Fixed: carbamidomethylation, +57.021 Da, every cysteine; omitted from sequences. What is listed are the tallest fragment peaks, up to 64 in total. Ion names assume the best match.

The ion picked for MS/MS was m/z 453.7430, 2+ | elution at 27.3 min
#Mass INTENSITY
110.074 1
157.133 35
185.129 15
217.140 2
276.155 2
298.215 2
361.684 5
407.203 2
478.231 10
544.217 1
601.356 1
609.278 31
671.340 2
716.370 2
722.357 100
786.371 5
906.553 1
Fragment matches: 276.155 is y_2 +EK | 407.203 is y_3 +M | 478.231 is y_4 +A | 609.278 is y_5 +M | 722.357 is y_6 +I | 361.684 is y_6++ | 185.129 is b_2 +AI | 298.215 is b_3 +I | 157.133 is a_2
Top candidate: AIIMAMEK
Probability: 0.99
Precursor mass error: +0.0 ppm; Intensity explained: 93%; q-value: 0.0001; Measured neutral mass: 905.471 Da; Order taken from the database: A1-I2, E7-K8

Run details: The sample analysed here came from Actinidia chinensis. Sample conditions: material: extracellular vesicles from pollen; treatment: germinated pollen; medium: germination medium (10% sucrose, boric acid, calcium nitrate). Peptides were produced with trypsin as the protease. Measurements were performed with TripleTOF 6600 as the instrument.